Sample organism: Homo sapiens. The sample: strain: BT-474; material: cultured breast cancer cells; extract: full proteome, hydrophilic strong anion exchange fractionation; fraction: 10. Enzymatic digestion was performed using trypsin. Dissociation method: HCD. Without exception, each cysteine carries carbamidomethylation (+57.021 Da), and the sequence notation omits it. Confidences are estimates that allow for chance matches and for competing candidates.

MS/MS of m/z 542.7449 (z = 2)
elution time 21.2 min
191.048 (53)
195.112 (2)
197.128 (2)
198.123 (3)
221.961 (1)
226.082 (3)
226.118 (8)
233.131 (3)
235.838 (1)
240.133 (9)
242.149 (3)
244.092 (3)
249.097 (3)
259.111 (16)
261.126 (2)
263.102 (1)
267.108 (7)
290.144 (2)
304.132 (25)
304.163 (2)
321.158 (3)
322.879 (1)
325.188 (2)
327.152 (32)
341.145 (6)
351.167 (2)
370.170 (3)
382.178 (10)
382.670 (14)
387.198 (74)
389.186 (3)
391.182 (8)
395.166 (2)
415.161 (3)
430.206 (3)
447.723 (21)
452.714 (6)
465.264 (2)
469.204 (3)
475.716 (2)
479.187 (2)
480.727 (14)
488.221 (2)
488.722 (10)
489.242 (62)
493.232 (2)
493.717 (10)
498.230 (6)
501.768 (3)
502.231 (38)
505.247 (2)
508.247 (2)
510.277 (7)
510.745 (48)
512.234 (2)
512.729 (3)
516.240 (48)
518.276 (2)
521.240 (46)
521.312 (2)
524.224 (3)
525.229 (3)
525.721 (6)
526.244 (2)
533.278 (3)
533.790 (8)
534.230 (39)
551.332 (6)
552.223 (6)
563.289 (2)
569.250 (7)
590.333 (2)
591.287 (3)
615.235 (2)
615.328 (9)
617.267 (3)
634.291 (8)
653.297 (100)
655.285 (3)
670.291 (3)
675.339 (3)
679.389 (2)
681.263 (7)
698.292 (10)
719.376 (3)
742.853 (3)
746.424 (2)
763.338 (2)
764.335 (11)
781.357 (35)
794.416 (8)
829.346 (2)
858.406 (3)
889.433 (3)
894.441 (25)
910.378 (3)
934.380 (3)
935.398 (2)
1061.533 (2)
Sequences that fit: {"[Carbamyl]-M[Oxidation]LQHEPDR": "99%"}
Mods: carbamylation on the N-terminus and oxidation on M1; Formula: C43H69N15O16S; Monoisotopic mass: 1083.4767 Da; Share of listed intensity explained: 63%; Bonds covered: 7 of 7; Organism: Homo sapiens; Measured neutral mass: 1083.475 Da
Interpreted peaks:
290.144 y_2
387.198 y_3
516.240 y_4
653.297 y_5
327.152 y_5++
781.357 y_6
391.182 y_6++
894.441 y_7
447.723 y_7++
191.048 b_1
304.132 b_2
569.250 b_4
698.292 b_5
910.378 b_7
370.170 y_3-NH3
498.230 y_4-H2O
764.335 y_6-NH3
382.178 y_6-H2O++
382.670 y_6-NH3++
240.133 b_2-CH4SO
415.161 b_3-NH3
505.247 b_4-CH4SO
552.223 b_4-NH3
634.291 b_5-CH4SO
681.263 b_5-NH3
670.291 a_5
510.745 prec-CH4SO++
534.230 prec-NH3++
242.149 int LQ
249.097 int HE-H2O
267.108 int HE
395.166 int QHE
479.187 int HEPD
508.247 int LQHE